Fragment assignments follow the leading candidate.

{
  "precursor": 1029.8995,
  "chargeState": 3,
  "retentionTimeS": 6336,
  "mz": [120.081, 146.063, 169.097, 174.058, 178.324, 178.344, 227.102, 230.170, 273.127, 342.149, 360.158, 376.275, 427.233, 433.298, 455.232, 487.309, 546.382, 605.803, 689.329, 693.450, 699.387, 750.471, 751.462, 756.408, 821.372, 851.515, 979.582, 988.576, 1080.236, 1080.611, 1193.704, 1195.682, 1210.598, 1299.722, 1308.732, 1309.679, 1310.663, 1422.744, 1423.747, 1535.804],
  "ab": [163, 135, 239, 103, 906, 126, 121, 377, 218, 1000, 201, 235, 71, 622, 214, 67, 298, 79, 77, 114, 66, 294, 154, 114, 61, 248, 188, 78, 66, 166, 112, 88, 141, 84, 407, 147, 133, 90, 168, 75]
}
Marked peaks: y1 +K[+229.1629] (376.275), y2 +G (433.298), y3 +L (546.382), y4 +F (693.450), y5 +G (750.471), y6 +T (851.515), y8 +GA (979.582), y9 +T (1080.611), y10 +L (1193.704), b1 +[+42.0106]-M (174.058), b2 +V (273.127), b3 +S (360.158), y20-NH3²⁺ (1299.722), b3-H2O (342.149), b4-H2O (455.232), a1 (146.063), int(PE) (227.102), immonium F (120.081), whole tag (230.170)
ID: [+42.0106]-MVSIPEYYEGK[+229.1629]NVLLTGATGFLGK[+229.1629]
Conf.: 99%
Formula: C137[13C]8H229N29[15N]2O40S
Calculated monoisotopic mass: 3086.6768 Da
Precursor mass error: -0.0 ppm
Matched intensity: 59%
Cleavages seen: 12 of 23
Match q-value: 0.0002
Source protein: Fatty acyl-CoA reductase 1 (FAR1, Q8WVX9)
Protein positions: 1-24
Observed mass: 3086.677 Da

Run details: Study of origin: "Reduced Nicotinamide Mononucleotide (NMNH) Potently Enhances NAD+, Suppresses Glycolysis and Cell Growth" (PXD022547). Organism: Homo sapiens. The study tests whether reduced nicotinamide mononucleotide (NMNH) raises NAD+ and NADH more strongly than NMN and how it affects glycolysis, the TCA cycle and cell growth. Proteomics of human cultured cells treated with NMNH or control used TMT sixplex labelling, so each run holds a mix of conditions, apparently split into HPLC fractions. The sample: material: cultured cells. The proteins had been digested by trypsin. Fragmentation by HCD; spectra measured on Orbitrap Fusion Lumos.